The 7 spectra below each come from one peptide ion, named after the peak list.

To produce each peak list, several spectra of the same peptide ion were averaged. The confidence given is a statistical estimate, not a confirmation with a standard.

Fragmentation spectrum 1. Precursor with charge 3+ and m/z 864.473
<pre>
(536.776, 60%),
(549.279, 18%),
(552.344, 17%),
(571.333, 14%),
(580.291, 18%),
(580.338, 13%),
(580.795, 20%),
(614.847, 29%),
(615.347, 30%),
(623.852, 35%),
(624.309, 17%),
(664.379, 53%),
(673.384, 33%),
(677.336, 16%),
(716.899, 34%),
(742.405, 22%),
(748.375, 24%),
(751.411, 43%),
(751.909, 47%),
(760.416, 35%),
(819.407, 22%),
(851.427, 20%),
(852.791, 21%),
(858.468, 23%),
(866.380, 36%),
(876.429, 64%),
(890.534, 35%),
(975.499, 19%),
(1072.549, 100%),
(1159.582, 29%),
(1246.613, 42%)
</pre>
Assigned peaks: {"y11": 1072.55, "y9": 876.43, "y11(2+)": 536.78, "b15-H2O(2+)": 664.38, "b17-NH3(2+)": 751.91, "b17-H2O(2+)": 751.41, "y13": 1246.61, "b10": 890.53, "b14(2+)": 623.85, "b17(2+)": 760.42, "b16(2+)": 716.90, "b15(2+)": 673.38, "b14-NH3(2+)": 615.35, "y12": 1159.58, "b14-H2O(2+)": 614.85, "y7": 748.38, "b19(2+)": 858.47, "y8": 819.41, "y18(2+)": 851.43, "y12(2+) M+1": 580.80, "y10": 975.50, "y12(2+)": 580.29, "y5": 549.28, "b6": 552.34, "y6": 677.34, "b13-H2O(2+)": 571.33, "b13(2+)": 580.34}
Candidates: {"AKPIAAPVAAPTASVSSPVGAAQSDSLK": 0.90}
Mods: none
Explained intensity: 90%

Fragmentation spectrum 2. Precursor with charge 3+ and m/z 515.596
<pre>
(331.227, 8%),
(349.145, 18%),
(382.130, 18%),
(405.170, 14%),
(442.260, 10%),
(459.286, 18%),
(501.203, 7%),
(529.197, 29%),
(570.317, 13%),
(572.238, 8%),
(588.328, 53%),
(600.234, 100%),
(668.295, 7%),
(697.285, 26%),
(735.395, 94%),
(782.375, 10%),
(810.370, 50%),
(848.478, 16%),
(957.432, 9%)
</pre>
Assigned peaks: {"b5": 600.23, "y6": 735.40, "y5": 588.33, "b7": 810.37, "b4": 529.20, "b6": 697.29, "b6(2+)": 349.15, "b3": 382.13, "y4": 459.29, "y7": 848.48, "internal FEQ": 405.17, "y5-H2O": 570.32, "y4-NH3": 442.26, "a7": 782.38, "b8": 957.43, "y3": 331.23, "a5": 572.24, "a4": 501.20}
Candidates: {"DEHFAPLFEQIAK": 0.99}
Mods: none
Explained intensity: 99%

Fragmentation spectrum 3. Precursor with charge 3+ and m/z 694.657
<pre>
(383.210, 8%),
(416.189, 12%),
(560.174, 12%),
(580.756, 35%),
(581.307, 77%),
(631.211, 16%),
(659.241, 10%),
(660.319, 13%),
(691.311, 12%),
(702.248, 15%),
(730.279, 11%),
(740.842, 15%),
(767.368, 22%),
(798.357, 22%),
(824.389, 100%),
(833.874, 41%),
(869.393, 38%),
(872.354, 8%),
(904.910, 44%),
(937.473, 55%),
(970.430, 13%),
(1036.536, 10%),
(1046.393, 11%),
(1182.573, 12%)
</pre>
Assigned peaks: {"y8": 824.39, "y5": 581.31, "y9": 937.47, "y18(2+)": 904.91, "y16(2+)": 833.87, "y17(2+)": 869.39, "y15(2+)": 798.36, "y7": 767.37, "y14(2+)": 740.84, "y19(2+)": 970.43, "b5": 416.19, "y13(2+)": 691.31, "b11": 1046.39, "y10": 1036.54, "y3": 383.21}
Candidates: {"AAMAAADVDDDVLGADPTAHR": 0.99}
Mods: none
Explained intensity: 78%

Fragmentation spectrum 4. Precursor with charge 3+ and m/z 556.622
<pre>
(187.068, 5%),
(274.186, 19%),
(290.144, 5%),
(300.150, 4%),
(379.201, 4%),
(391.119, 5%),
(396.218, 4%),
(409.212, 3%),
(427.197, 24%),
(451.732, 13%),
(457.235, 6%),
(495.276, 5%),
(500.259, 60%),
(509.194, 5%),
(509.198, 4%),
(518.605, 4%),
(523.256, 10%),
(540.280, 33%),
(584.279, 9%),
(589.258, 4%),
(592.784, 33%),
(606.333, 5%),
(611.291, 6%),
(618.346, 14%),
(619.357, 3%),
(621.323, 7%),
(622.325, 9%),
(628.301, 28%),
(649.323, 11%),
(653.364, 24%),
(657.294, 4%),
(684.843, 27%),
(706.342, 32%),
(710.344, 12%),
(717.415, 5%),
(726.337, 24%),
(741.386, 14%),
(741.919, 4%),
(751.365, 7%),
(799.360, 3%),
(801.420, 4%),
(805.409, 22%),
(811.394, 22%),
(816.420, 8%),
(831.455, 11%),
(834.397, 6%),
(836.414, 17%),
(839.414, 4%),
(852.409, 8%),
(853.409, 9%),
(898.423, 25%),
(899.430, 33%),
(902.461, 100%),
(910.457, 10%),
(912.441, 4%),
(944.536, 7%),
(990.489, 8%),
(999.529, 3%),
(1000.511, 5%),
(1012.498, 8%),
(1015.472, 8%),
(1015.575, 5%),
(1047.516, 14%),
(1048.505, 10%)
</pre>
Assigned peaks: {"y10(2+)": 592.78, "y4": 540.28, "y11(2+)": 628.30, "y12(2+)": 684.84, "y3": 427.20, "y5": 653.36, "y13(2+)": 741.39, "y9": 1047.52, "y9 M+1": 1048.51, "y4-NH3": 523.26, "y10-NH3(2+)": 584.28, "b9 M+1": 853.41, "y8": 990.49, "b9": 852.41, "y6": 816.42, "b10": 1015.47, "b6": 621.32, "b9-H2O": 834.40, "b2": 187.07, "y2": 290.14, "b3": 300.15, "internal LAHG": 379.20}
Candidates: {"DALLAHGSSYLLHDR": 0.99}
Mods: none
Explained intensity: 35%

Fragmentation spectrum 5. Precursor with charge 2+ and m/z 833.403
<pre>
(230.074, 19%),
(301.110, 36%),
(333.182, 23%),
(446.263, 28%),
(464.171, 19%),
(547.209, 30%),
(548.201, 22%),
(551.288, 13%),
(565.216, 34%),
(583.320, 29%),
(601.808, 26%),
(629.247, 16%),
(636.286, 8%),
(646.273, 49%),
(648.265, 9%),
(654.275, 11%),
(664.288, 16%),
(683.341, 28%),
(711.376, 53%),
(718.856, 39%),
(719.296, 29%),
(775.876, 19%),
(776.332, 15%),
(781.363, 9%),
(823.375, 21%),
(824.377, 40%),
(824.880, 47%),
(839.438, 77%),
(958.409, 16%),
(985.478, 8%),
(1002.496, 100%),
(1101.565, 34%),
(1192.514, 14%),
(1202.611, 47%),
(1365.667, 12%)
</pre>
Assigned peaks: {"y8": 1002.50, "y7": 839.44, "y6": 711.38, "b6-H2O": 646.27, "y10": 1202.61, "p-NH3(2+)": 824.88, "p-H2O(2+)": 824.38, "y12(2+)": 718.86, "b3": 301.11, "b5": 565.22, "y9": 1101.57, "b5-H2O": 547.21, "y5": 583.32, "y11(2+)": 683.34, "y4": 446.26, "y10(2+)": 601.81, "y3": 333.18, "b4": 464.17, "b2": 230.07, "y13(2+)": 775.88, "b6": 664.29, "y9(2+)": 551.29, "y11": 1365.67, "a6": 636.29, "y8-NH3": 985.48}
Candidates: {"DNAYTVYQQHLASR": 0.99}
Mods: none
Explained intensity: 84%

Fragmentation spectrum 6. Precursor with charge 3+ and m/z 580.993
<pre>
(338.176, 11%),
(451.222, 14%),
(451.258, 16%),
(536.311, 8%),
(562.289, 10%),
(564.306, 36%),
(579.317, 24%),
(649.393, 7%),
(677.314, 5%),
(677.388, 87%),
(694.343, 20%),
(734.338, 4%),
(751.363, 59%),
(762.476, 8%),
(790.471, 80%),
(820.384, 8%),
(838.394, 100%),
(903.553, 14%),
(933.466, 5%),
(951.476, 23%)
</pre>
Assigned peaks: {"y7": 838.39, "b6": 677.39, "b7": 790.47, "y6": 751.36, "b5": 564.31, "y4": 579.32, "y8": 951.48, "y5": 694.34, "y3": 451.26, "b8": 903.55, "b4": 451.22, "y2": 338.18, "y4-NH3": 562.29, "a5": 536.31, "y7-H2O": 820.38, "a7": 762.48, "a6": 649.39, "y5-NH3": 677.31, "y8-H2O": 933.47, "y6-NH3": 734.34}
Candidates: {"AIEHILILSGDQLYR": 0.99}
Mods: none
Explained intensity: 100%

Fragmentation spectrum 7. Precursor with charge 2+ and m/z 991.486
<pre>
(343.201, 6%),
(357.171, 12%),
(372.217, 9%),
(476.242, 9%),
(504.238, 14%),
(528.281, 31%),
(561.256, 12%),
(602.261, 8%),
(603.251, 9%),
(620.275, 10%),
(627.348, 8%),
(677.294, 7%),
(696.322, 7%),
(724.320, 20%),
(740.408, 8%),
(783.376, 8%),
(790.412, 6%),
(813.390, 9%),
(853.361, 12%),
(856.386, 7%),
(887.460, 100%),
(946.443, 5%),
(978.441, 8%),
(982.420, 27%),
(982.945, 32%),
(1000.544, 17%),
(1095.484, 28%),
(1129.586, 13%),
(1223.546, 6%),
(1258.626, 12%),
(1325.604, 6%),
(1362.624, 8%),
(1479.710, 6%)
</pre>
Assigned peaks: {"y9": 887.46, "y6": 528.28, "b10": 1095.48, "b7": 724.32, "y10": 1000.54, "b5": 504.24, "y11": 1129.59, "b4": 357.17, "b6": 561.26, "b8": 853.36, "y12": 1258.63, "y15(2+)": 813.39, "a5": 476.24, "y7": 627.35, "a7": 696.32, "y3": 343.20, "y8": 790.41}
Candidates: {"AVDAFGYEELPYVGGAAPR": 0.99}
Mods: none
Explained intensity: 66%

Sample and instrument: The sample derives from Zea mays. MS/MS fragmentation: CID.